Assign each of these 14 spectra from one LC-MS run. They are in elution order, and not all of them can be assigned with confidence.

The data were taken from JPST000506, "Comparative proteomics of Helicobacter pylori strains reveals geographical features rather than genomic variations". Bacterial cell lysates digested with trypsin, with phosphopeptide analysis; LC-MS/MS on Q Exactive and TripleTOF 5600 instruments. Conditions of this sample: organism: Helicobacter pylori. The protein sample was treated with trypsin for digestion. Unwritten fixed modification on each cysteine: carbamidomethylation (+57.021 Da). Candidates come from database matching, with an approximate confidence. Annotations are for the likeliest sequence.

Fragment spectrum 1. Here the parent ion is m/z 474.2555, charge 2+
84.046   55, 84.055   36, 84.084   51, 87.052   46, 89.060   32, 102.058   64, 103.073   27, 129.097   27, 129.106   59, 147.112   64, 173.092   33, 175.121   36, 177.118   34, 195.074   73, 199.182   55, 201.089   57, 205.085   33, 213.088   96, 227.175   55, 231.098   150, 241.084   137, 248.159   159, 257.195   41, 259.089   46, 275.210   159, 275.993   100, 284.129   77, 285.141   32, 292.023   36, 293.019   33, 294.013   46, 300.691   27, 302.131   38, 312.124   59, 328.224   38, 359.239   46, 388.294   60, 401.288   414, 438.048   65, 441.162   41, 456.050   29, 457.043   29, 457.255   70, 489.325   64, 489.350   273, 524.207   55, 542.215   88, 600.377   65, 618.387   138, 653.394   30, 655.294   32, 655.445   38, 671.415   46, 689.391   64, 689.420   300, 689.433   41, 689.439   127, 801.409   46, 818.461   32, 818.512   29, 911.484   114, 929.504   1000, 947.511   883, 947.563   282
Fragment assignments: [(147.11, "y1 +K"), (275.21, "y2 +K"), (388.29, "y3 +I"), (618.39, "y5 +ET"), (689.42, "y6 +A"), (818.46, "y7 +E"), (259.09, "b2 +EE"), (801.41, "b7"), (600.38, "y5-18"), (300.69, "y5-18(2+)"), (671.42, "y6-18"), (241.08, "b2-18"), (312.12, "b3-18"), (441.16, "b4-18"), (542.22, "b5-18"), (655.29, "b6-18"), (231.10, "a2"), (302.13, "a3"), (947.51, "prec"), (84.05, "E-18 immonium")]
Possible sequences:
1. EEAETIKK: high, 95%

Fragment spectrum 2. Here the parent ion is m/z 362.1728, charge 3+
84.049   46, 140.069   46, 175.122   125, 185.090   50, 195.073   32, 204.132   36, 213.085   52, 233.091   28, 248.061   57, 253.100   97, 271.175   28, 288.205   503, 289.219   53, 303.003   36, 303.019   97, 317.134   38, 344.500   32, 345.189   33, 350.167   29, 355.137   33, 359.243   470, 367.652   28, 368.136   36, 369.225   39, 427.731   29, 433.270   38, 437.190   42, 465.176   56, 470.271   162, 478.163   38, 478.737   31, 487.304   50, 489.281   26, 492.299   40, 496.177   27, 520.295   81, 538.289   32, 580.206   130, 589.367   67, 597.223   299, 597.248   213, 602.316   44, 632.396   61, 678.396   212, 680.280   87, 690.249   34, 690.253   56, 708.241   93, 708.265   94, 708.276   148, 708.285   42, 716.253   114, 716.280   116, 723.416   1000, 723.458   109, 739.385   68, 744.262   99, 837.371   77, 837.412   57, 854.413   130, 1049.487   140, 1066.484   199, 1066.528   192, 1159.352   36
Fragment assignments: [(175.12, "y1 +R"), (288.21, "y2 +I"), (359.24, "y3 +A"), (487.30, "y4 +Q"), (602.32, "y5 +D"), (739.39, "y6 +H"), (854.41, "y7 +D"), (271.18, "y2-17"), (470.27, "y4-17"), (837.37, "y7-17"), (213.09, "b2-18"), (465.18, "b4-18"), (233.09, "b4-18(2+)"), (580.21, "b5-18"), (708.27, "b6-18")]
Possible sequences:
1. ETDHDQAIR: very high, 99%

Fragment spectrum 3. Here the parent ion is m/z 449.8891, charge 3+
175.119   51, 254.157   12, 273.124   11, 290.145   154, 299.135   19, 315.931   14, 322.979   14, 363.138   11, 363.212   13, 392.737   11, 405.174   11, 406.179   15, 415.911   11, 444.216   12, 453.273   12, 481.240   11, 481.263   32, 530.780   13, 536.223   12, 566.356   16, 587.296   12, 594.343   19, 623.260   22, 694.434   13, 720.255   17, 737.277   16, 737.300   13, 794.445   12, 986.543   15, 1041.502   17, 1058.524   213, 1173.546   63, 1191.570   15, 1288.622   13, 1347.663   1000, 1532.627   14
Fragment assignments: [(175.12, "y1 +R"), (290.15, "y2 +D"), (405.17, "y3 +D"), (536.22, "y4 +M"), (737.28, "y6 +NS"), (1191.57, "y10"), (363.21, "b6(2+)"), (1058.52, "b9 +SMD"), (1173.55, "b10 +D"), (273.12, "y2-17"), (720.26, "y6-17"), (481.26, "b4-17"), (594.34, "b5-17"), (794.45, "b7-18"), (1041.50, "b9-17"), (444.22, "prec-17(3+)"), (1347.66, "prec")]
Possible sequences:
1. RRGQINSMDDR: very high, 99%

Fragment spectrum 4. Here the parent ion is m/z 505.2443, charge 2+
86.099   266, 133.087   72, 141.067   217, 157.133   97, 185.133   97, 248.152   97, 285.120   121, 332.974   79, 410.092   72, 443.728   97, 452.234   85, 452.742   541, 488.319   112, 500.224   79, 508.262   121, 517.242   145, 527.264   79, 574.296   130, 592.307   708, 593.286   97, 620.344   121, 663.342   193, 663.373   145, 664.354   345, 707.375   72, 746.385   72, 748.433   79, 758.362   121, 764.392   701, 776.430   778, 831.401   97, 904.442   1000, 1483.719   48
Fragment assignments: no ion series assigned
Possible sequences: unknown

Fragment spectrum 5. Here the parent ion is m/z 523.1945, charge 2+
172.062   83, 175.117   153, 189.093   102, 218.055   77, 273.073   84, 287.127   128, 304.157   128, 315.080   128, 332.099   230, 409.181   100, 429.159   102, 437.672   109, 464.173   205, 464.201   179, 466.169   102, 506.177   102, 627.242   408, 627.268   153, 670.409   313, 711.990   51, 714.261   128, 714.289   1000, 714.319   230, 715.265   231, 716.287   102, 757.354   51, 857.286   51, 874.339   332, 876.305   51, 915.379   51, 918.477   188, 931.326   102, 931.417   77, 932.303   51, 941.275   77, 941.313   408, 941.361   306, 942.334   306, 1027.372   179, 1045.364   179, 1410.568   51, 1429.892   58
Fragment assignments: [(175.12, "y1 +R"), (304.16, "y2 +E"), (464.20, "y3 +C"), (627.27, "y4 +Y"), (714.29, "y5 +S"), (931.33, "y7 +GC"), (466.17, "y7(2+)"), (332.10, "b3 +NGC"), (287.13, "y2-17"), (857.29, "y6-17"), (315.08, "b3-17")]
Possible sequences:
1. NGCSYCER: high, 95%

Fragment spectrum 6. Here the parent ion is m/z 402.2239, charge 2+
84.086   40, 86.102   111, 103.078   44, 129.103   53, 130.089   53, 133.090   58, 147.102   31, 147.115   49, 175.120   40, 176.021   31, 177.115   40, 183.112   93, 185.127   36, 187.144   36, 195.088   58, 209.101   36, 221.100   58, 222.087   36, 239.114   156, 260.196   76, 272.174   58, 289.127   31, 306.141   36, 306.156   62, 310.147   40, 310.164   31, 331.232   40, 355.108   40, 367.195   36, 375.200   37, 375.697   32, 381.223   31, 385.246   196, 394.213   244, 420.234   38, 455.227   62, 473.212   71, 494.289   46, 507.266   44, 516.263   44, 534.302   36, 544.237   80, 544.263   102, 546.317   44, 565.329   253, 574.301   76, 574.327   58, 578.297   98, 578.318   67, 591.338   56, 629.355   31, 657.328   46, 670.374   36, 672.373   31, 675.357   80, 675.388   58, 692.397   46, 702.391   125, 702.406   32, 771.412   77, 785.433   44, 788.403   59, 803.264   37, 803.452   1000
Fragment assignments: [(147.12, "y1 +K"), (260.20, "y2 +L"), (331.23, "y3 +A"), (494.29, "y4 +Y"), (565.33, "y5 +A"), (702.39, "y6 +H"), (239.11, "b2 +TH"), (310.15, "b3 +A"), (473.21, "b4 +Y"), (657.33, "b6 +AL"), (129.10, "y1-18"), (221.10, "b2-18")]
Possible sequences:
1. THAYALK: high, 95%

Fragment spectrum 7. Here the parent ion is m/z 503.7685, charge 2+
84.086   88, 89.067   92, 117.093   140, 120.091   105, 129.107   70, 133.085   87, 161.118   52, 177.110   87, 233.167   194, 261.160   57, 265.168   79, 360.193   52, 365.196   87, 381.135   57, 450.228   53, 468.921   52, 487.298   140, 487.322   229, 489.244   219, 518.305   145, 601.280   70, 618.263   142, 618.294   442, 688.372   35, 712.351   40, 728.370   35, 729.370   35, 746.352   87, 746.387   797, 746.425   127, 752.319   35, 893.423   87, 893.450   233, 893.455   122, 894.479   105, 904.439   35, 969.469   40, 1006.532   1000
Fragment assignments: [(360.19, "y3 +NAR"), (489.24, "y4 +E"), (618.29, "y5 +E"), (746.39, "y6 +K"), (893.45, "y7 +F"), (261.16, "b2 +LF"), (518.31, "b4 +KE"), (728.37, "y6-18"), (729.37, "y6-17"), (233.17, "a2"), (1006.53, "prec")]
Possible sequences:
1. LFKEENAR: high, 90%

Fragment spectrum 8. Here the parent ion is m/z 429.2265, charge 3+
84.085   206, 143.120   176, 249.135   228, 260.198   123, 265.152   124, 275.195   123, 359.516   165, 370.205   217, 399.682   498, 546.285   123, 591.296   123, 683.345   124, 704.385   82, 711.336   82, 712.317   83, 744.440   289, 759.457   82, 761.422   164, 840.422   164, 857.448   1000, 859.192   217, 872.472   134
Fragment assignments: no ion series assigned
Possible sequences: no reliable match

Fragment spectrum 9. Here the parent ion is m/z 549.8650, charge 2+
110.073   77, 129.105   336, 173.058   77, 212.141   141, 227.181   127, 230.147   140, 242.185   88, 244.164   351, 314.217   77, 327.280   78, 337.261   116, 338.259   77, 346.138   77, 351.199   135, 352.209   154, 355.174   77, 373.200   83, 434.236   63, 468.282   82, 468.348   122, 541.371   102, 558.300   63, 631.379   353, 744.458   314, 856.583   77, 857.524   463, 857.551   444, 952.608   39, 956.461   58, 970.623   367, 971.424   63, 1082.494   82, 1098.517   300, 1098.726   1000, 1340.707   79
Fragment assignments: [(244.16, "y2 +PK"), (631.38, "y6"), (744.46, "y7 +L"), (857.55, "y8 +I"), (970.62, "y9 +I"), (242.19, "b2 +KI"), (468.35, "b4 +IL"), (952.61, "b9"), (337.26, "b3-18"), (327.28, "a3")]
Possible sequences:
1. KIILSATKPK: high, 95%

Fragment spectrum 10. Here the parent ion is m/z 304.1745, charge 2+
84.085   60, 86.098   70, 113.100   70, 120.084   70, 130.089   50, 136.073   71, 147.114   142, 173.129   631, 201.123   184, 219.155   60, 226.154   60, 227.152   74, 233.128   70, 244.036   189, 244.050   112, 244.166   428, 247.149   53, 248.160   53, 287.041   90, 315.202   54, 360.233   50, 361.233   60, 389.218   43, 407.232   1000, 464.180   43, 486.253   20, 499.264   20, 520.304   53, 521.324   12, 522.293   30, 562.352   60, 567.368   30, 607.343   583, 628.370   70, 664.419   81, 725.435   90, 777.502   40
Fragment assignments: no ion series assigned
Possible sequences: not identified

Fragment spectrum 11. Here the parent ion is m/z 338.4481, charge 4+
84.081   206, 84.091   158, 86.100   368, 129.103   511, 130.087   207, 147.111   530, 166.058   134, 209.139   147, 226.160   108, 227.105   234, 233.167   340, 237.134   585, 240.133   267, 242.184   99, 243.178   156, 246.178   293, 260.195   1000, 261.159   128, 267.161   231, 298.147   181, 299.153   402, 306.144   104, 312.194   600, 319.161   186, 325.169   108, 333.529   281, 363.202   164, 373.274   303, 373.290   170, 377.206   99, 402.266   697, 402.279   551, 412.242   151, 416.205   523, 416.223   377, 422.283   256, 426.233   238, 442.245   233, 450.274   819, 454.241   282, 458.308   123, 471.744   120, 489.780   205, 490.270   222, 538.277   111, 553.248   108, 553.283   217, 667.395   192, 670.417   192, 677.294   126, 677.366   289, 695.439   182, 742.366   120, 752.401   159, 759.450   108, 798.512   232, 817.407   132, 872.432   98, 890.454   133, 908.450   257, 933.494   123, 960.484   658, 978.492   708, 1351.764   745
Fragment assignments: [(147.11, "y1 +K"), (260.20, "y2 +L"), (373.27, "y3 +L"), (670.42, "y6 +PEA"), (798.51, "y7 +K"), (237.13, "b2 +VH"), (553.28, "b5 +STQ"), (454.24, "b8(2+) +KPE"), (978.49, "b9 +A"), (129.10, "y1-18"), (130.09, "y1-17"), (242.18, "y2-18"), (890.45, "b8-17"), (960.48, "b9-18"), (209.14, "a2"), (426.23, "int(KPEA)"), (84.08, "K-17 immonium")]
Possible sequences:
1. VHSTQKPEALLK: high, 95%

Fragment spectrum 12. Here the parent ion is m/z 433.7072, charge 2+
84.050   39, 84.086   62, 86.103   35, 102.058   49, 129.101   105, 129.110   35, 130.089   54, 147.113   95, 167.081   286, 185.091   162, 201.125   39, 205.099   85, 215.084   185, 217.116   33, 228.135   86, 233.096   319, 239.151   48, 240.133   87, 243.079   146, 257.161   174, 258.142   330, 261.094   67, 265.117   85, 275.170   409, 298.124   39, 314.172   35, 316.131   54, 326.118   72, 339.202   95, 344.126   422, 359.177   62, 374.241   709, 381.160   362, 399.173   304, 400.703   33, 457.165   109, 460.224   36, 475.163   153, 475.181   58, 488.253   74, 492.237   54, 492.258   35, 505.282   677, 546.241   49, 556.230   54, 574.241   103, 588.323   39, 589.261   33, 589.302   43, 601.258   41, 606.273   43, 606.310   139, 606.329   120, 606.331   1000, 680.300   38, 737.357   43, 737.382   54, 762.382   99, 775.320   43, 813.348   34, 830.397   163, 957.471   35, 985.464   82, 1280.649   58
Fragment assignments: [(147.11, "y1 +K"), (275.17, "y2 +Q"), (374.24, "y3 +V"), (505.28, "y4 +M"), (606.33, "y5 +T"), (261.09, "b2 +EM"), (129.10, "y1-18"), (130.09, "y1-17"), (257.16, "y2-18"), (258.14, "y2-17"), (488.25, "y4-17"), (588.32, "y5-18"), (589.30, "y5-17"), (243.08, "b2-18"), (344.13, "b3-18"), (475.16, "b4-18"), (574.24, "b5-18"), (233.10, "a2"), (228.14, "int(VQ)"), (359.18, "int(MVQ)"), (460.22, "int(TMVQ)")]
Possible sequences:
1. EMTMVQK: very high, 99%

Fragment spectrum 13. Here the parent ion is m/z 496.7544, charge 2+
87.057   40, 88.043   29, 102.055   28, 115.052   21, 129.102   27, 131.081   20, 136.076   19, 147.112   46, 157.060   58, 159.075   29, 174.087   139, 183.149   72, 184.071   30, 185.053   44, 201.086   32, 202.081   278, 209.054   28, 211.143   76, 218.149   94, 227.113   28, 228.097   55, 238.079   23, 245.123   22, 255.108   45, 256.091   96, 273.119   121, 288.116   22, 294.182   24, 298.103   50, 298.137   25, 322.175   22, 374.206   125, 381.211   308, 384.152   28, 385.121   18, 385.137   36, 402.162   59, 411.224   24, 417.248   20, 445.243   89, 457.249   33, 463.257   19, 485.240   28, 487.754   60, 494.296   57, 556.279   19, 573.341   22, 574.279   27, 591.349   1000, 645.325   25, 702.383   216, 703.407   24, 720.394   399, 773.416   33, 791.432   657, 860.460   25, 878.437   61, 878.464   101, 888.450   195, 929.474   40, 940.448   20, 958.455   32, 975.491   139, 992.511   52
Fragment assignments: [(147.11, "y1 +K"), (218.15, "y2 +A"), (381.21, "y3 +Y"), (494.30, "y4 +I"), (591.35, "y5 +P"), (720.39, "y6 +E"), (791.43, "y7 +A"), (878.46, "y8 +S"), (202.08, "b2 +NS"), (273.12, "b3 +A"), (402.16, "b4 +E"), (129.10, "y1-18"), (702.38, "y6-18"), (773.42, "y7-18"), (860.46, "y8-18"), (184.07, "b2-18"), (185.05, "b2-17"), (255.11, "b3-18"), (256.09, "b3-17"), (384.15, "b4-18"), (385.14, "b4-17"), (174.09, "a2"), (245.12, "a3"), (487.75, "prec-18(2+)"), (131.08, "int(SA-28)"), (159.08, "int(SA)"), (183.15, "int(PI-28)"), (201.09, "int(AE)"), (211.14, "int(PI)"), (288.12, "int(SAE)"), (298.14, "int(AEP)"), (374.21, "int(PIY)"), (411.22, "int(AEPI)"), (445.24, "int(PIYA)"), (102.06, "E immonium"), (136.08, "Y immonium")]
Possible sequences:
1. NSAEPIYAK: very high, 99%

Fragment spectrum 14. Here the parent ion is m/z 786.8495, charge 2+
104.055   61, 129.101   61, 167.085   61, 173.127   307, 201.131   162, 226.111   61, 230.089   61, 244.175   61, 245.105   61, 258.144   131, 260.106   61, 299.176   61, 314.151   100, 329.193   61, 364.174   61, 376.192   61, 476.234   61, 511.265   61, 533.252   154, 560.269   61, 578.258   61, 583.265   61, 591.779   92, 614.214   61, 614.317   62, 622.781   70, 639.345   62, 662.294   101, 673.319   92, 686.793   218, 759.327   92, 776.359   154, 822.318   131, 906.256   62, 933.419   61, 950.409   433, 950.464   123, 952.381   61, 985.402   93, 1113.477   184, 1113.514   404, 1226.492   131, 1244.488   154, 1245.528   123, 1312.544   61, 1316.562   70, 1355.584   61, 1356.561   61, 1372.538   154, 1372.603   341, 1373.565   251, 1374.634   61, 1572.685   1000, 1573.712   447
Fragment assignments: [(776.36, "y6"), (950.41, "y8 +SS"), (1113.48, "y9 +Y"), (1372.60, "y12 +GAM"), (686.79, "y12(2+)"), (258.14, "b3 +TVG"), (129.10, "y1-18"), (759.33, "y6-17"), (1226.49, "y10-18"), (173.13, "a2"), (1572.69, "prec"), (260.11, "int(GAM)"), (104.06, "M immonium")]
Possible sequences:
1. TVGAMYSSNERDDK: high, 90%